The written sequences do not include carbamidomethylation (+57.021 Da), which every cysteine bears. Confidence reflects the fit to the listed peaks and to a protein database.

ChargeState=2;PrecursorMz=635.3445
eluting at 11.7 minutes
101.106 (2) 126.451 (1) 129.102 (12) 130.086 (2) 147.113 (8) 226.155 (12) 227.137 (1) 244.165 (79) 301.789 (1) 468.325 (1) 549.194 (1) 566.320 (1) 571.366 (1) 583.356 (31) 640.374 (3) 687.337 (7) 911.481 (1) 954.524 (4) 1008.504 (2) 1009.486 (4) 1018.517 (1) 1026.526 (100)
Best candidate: RVLVDGPSSDPK (prob. 0.99)
PTMs: none
Molecular formula: C54H92N16O19
Theoretical neutral mass: 1268.6725 Da
Precursor mass error: +1.6 ppm
Share of listed intensity explained: 95%
Backbone bonds with an ion: 6 of 11
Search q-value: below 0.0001
Precursor neutral mass: 1268.674 Da
Order not fixed by the main ion series: R1-V4, P7-S9
Annotated peaks:
147.113 → y1 +K
244.165 → y2 +P
687.337 → y7
468.325 → b4
583.356 → b5 +D
640.374 → b6 +G
911.481 → b9 +PSS
1026.526 → b10 +D
129.102 → y1-H2O
130.086 → y1-NH3
226.155 → y2-H2O
227.137 → y2-NH3
566.320 → b5-NH3
1008.504 → b10-H2O
1009.486 → b10-NH3

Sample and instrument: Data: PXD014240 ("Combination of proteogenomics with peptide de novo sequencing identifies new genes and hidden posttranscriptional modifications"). Biological source: Sordaria macrospora. Conditions of this sample: strain: R19027 (wild type); genotype: wild type; genome: PRJNA391581; material: mycelium; time: 7 days; medium: BMM liquid medium; method: trypsin digestion, pH 8. enzyme=trypsin.